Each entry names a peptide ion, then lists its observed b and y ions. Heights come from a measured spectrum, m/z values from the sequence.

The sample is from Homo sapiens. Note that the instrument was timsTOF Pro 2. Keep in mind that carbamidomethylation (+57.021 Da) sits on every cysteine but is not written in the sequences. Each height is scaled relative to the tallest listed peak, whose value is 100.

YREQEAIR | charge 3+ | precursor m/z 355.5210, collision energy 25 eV
225.1108 45 b3++
288.2030 100 y2
320.1717 51 b2
353.6614 48 b5++
359.2401 48 y3
449.2143 18 b3
451.2462 32 y7++
488.2827 48 y4
577.2729 38 b4

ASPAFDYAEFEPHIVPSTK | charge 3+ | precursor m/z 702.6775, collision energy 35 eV
248.1605 65 y2
256.1292 43 b3
327.1663 61 b4
432.2453 67 y4
439.7584 60 y8++
504.2797 96 y9++
531.3137 60 y5
642.3351 99 y11++
644.3978 44 y6
677.8537 74 y12++
759.3854 58 y13++
816.8989 100 y14++
878.5094 14 y8
890.4330 97 y15++
925.9516 67 y16++
974.4780 32 y17++

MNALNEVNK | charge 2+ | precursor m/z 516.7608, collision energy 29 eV
261.1557 52 y2
317.1278 100 b3
360.2242 82 y3
430.2119 47 b4
489.2667 34 y4
603.3097 35 y5
716.3937 37 y6
787.4308 66 y7
901.4738 81 y8

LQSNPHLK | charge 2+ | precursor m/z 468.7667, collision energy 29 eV
260.1969 18 y2
397.2558 21 y3
443.2249 21 b4
494.3085 100 y4
608.3515 4 y5
677.3365 23 b6
695.3835 81 y6
790.4206 17 b7
823.4421 18 y7

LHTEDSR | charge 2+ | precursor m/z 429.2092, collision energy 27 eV
251.1503 37 b2
262.1510 53 y2
377.1779 18 y3
506.2205 100 y4
607.2682 19 y5
744.3271 40 y6

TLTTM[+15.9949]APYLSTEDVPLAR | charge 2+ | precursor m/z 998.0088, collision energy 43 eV
215.1390 82 b2
417.2344 47 b4
456.2929 60 y4
555.3613 22 y5
564.2698 100 b5
635.3069 98 b6
670.3882 27 y6
732.3597 24 b7
895.4230 24 b8
900.4785 22 y8
987.5106 84 y9
1100.5946 64 y10

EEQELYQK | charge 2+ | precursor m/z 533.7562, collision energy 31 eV
259.0925 75 b2
275.1714 82 y2
387.1510 84 b3
438.2347 100 y3
551.3188 75 y4
680.3614 100 y5
808.4199 72 y6
937.4625 72 y7

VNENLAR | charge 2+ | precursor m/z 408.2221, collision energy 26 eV
214.1186 17 b2
246.1561 28 y2
343.1612 25 b3
359.2401 48 y3
473.2831 42 y4
602.3256 31 y5
716.3686 100 y6

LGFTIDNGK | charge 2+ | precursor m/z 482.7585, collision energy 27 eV
318.1812 40 b3
546.2882 18 y5
647.3359 100 y6
647.3399 20 b6
794.4043 32 y7
851.4258 32 y8

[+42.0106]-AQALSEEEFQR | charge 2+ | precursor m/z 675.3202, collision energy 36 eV
242.1135 71 b2
303.1775 17 y2
313.1506 100 b3
426.2347 42 b4
450.2459 32 y3
579.2885 32 y4
642.3093 19 b6
708.3311 42 y5
837.3737 70 y6
900.3945 18 b8
924.4058 65 y7
1037.4899 54 y8
1108.5270 32 y9

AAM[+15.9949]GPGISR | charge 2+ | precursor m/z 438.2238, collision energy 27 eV
262.1510 10 y2
290.1169 16 b3
375.2350 8 y3
432.2565 23 y4
529.3093 43 y5
586.3307 100 y6
733.3661 33 y7

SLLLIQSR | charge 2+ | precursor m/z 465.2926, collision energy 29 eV
201.1234 14 b2
314.2074 14 b3
427.2915 47 b4
503.2936 43 y4
616.3777 100 y5
729.4617 62 y6

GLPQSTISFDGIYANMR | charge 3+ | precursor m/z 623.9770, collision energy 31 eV
420.2024 95 y3
491.2395 92 y4
654.3028 100 y5
767.3868 34 y6
850.4091 75 y15++
939.4353 16 y8

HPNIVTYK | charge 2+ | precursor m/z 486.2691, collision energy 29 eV
310.1761 62 y2
411.2238 51 y3
462.2459 83 b4
510.2922 18 y4
623.3763 32 y5
662.3621 54 b6
737.4192 87 y6
834.4720 100 y7